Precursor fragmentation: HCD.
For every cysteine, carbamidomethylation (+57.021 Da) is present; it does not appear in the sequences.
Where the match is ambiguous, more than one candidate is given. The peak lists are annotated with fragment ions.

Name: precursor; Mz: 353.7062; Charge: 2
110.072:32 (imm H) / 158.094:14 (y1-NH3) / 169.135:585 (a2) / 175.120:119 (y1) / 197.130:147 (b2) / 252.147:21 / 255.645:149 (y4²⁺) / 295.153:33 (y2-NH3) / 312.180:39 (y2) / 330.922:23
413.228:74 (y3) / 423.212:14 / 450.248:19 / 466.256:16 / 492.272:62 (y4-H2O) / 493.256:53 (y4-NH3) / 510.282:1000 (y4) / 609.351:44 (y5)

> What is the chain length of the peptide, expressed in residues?
The peptide is 6 residues long.

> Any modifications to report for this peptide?
Nope.

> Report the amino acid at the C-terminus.
Arginine, symbol R.

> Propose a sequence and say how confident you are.
PVPTHR - 99%